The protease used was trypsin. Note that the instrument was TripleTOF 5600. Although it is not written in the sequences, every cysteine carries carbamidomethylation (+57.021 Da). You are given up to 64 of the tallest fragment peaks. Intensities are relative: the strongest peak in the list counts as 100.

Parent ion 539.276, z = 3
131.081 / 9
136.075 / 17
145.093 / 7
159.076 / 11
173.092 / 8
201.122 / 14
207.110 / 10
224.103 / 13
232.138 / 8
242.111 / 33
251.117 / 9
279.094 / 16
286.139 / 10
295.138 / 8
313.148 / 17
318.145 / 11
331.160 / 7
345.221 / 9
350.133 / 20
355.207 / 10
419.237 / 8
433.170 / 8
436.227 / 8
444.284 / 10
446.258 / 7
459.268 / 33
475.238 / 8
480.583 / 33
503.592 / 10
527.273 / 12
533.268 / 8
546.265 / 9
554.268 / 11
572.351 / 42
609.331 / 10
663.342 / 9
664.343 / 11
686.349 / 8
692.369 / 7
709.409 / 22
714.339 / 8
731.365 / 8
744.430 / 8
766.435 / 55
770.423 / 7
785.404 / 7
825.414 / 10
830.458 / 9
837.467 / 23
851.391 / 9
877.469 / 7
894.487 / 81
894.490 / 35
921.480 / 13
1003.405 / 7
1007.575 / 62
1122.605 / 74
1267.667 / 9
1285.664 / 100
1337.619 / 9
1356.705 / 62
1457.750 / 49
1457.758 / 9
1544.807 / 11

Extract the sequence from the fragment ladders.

With m/z 539.276 and charge 3+, the precursor has a neutral mass of 1614.806 Da.

Beginning at water plus a proton (19.018), read the y ions from the C-terminus:
y2 232.138: +213.120 = a gap consistent with G + R, or N + V
y3 345.221: +113.083 = L/I
y4 459.268: +114.047 = N
y5 572.351: +113.083 = L/I
y6 709.409: +137.058 = H
y7 766.435: +57.026 = G
y8 837.467: +71.032 = A
y9 894.490: +57.023 = G
y10 1007.575: +113.085 = L/I
y11 1122.605: +115.030 = D
y12 1285.664: +163.059 = Y
y13 1356.705: +71.041 = A
y14 1457.750: +101.045 = T
MH+ exceeds the last y ion by 158.06, corresponding to a gap consistent with A + S, or G + T

b-ion ladder, read starting at the N-terminus, from a single proton (1.007):
b2 159.076: +158.069 = a gap consistent with A + S, or G + T
b4 331.160: +172.084 = a gap consistent with A + T

Together the steps give [158.069 Da]TAYDLGAGHLNL[213.120 Da], with each open stretch written as its mass. Mass does not tell L from I, so L stands for either.

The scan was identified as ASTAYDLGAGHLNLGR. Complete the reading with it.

158.069 Da is AS, whose residues add up to 158.069.
213.120 Da is GR, whose residues add up to 213.123.
Calculated mass 1614.811 Da; observed 1614.806 Da.

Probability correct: 99%
Annotated peaks:
  232.138 y2
  345.221 y3
  459.268 y4
  572.351 y5
  709.409 y6
  355.207 y6^2+
  766.435 y7
  837.467 y8
  419.237 y8^2+
  894.490 y9
  1007.575 y10
  1122.605 y11
  1285.664 y12
  1356.705 y13
  1457.750 y14
  159.076 b2
  331.160 b4
  877.469 y9-NH3
  1267.667 y12-H2O
  242.111 b3-H2O
  313.148 b4-H2O
  131.081 a2
  533.268 precursor-H2O^3+
  173.092 internal TA
  286.139 internal DLG
  350.133 internal AYD
  136.075 imm. Y